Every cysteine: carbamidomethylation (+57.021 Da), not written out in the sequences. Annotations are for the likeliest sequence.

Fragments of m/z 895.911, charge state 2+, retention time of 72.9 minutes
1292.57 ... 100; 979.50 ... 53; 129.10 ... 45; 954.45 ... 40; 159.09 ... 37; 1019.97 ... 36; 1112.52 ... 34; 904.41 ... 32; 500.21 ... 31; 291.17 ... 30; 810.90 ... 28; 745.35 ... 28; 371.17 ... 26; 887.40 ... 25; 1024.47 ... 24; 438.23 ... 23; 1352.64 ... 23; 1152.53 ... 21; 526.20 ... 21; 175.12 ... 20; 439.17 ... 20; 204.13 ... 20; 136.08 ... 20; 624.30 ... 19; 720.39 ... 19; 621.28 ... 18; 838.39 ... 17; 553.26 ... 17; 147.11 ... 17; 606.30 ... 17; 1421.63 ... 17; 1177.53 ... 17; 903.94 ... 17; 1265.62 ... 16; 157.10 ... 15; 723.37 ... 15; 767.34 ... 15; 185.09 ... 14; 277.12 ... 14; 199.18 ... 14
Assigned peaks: 129.10 = y1-H2O; 159.09 = W immonium; 291.17 = y3; 745.35 = y13^2+; 887.40 = prec-NH3^2+; 1024.47 = y9; 438.23 = y4; 1352.64 = y12; 1152.53 = y10; 526.20 = b4; 439.17 = b3; 204.13 = y2; 624.30 = y6; 621.28 = b5-H2O; 838.39 = y8; 553.26 = y5; 147.11 = y1; 1265.62 = y11; 723.37 = y7; 767.34 = b6
Suggested sequence: WDHSIQWDVADFSGK
Confidence: very strong, 99%
PTMs: none; Protein match: Fatty acid synthase (100121447, A0A7M7GC03); Protein positions: 861-875; Taxon: Nasonia vitripennis; Precursor neutral mass: 1789.807 Da

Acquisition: The origin of the sample is Nasonia vitripennis. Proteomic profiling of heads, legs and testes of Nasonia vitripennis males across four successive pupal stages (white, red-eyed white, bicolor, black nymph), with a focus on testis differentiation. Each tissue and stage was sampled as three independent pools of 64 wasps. Protease: trypsin. What were the spectra measured on? Q Exactive HF.